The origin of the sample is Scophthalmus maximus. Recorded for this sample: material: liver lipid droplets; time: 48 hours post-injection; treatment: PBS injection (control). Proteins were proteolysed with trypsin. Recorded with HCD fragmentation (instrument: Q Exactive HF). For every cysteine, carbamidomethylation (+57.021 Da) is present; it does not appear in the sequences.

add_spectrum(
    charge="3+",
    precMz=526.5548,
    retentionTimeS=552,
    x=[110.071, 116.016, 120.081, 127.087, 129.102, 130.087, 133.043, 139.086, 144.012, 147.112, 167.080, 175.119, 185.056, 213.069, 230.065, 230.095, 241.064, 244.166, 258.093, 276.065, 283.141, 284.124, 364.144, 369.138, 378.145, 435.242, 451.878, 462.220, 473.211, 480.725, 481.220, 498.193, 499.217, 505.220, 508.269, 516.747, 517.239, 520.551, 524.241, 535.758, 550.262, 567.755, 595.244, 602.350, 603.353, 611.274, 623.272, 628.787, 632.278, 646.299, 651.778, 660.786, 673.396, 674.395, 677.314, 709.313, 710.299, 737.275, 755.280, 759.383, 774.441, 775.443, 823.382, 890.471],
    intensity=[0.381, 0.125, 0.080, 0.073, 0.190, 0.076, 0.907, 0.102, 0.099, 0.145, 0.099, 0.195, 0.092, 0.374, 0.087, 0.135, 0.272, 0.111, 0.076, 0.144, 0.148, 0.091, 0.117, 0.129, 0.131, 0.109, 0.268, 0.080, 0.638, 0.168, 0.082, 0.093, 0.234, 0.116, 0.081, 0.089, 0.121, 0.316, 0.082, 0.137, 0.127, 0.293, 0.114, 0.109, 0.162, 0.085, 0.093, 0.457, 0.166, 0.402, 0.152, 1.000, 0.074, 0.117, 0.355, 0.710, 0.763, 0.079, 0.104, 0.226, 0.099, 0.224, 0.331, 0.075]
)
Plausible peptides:
- CPGESSHICDM[Oxidation]IR (99%)
Molecular formula: C61H100N20O23S3; Monoisotopic mass: 1576.6432 Da; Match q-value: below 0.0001; Neutral mass: 1576.643 Da
Ions assigned: y11^2 at 660.786, a1 at 133.043, y5 at 710.299, y12^2 at 709.313, y12^3 at 473.211, y11-CH4SO^2 at 628.787, y5-CH4SO at 646.299, H immonium at 110.071, y12-CH4SO^2 at 677.314, y6 at 823.382, parent-H2O^3 at 520.551, y9^2 at 567.755, y6-CH4SO at 759.383, y1 at 175.119, y7^2 at 480.725, y10^2 at 632.278, y11-H2O^2 at 651.778, int CD at 276.065, y9-CH4SO^2 at 535.758, a2 at 230.095, b7^2 at 378.145, b7-H2O^2 at 369.138, y4 at 550.262, parent-CH4SO^3 at 505.220, int PGESSH at 595.244, y3 at 435.242, b7 at 755.280, y10-H2O^2 at 623.272, int PGE at 284.124, y8^2 at 524.241, b7-H2O at 737.275, b2 at 258.093